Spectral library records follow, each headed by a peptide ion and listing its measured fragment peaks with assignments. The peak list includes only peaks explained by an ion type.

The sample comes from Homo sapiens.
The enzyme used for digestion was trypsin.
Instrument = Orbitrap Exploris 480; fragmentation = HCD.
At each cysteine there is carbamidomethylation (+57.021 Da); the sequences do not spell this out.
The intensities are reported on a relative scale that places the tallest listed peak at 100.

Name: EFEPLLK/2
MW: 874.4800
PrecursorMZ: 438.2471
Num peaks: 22
120.081 27 immonium F
129.102 9 y1-H2O
130.086 7 y1-NH3
147.113 32 y1
183.149 9 internal-PL-CO
211.144 18 internal-PL
227.103 9 internal-EP
235.671 7 y4(2+)
242.186 5 y2-H2O
249.123 11 a2
259.108 24 b2-H2O
260.197 37 y2
277.118 5 b2
324.228 7 internal-PLL
340.187 2 internal-EPL
373.281 14 y3
388.150 6 b3-H2O
470.334 100 y4
485.204 9 b4-H2O
581.366 24 y5-H2O
599.376 24 y5
746.445 5 y6
Estimated confidence: 0.99

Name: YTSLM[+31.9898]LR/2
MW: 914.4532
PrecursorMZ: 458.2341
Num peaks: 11
136.076 93 immonium Y
175.119 13 y1
237.123 44 a2
247.108 8 b2-H2O
265.118 15 b2
288.203 5 y2
451.234 6 y3
465.198 5 internal-TSLM[+31.9898]
564.317 15 y4
651.350 100 y5
752.397 41 y6
Estimated confidence: 0.90

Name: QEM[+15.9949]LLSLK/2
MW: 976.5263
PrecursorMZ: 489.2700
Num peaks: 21
129.102 27 y1-H2O
130.086 17 y1-NH3
147.113 43 y1
230.114 5 a2
241.082 6 b2-NH3
258.108 4 b2
260.197 15 y2
328.721 7 y6-CH4SO(2+)
347.229 46 y3
360.720 6 y6(2+)
388.117 51 b3-NH3
460.313 29 y4
480.265 100 prec-H2O(2+)
501.201 9 b4-NH3
573.397 17 y5
613.302 3 b5-H2O
656.433 3 y6-CH4SO
700.333 6 b6-H2O
701.319 4 b6-NH3
720.433 10 y6
849.476 4 y7
Estimated confidence: 0.99

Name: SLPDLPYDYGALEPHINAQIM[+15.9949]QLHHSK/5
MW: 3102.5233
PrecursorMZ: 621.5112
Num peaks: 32
129.102 8 y1-H2O
136.076 100 immonium Y
147.113 6 y1
173.129 98 a2
201.123 29 b2
234.145 10 y2
292.130 7 internal-YGA
326.171 30 internal-LPD
371.205 10 y3
376.150 22 internal-PYD
423.224 10 internal-PDLP
498.293 6 a5
508.260 8 y4
526.288 12 b5
557.292 34 y14(3+)
557.625 45 y14(3+) isotope
586.287 10 internal-PDLPY
661.680 17 y17(3+)
661.837 7 y11(2+)
680.687 56 y18(3+)
701.314 31 internal-PDLPYD
718.377 61 y12(2+)
735.041 20 y19(3+)
773.384 7 y20(3+)
786.408 24 b7
835.434 51 y14(2+)
860.089 20 y22(3+)
890.948 10 y15-H2O(2+)
896.442 7 y7
899.952 13 y15(2+)
1020.524 15 y18(2+)
1159.577 7 y20(2+)
Estimated confidence: 0.99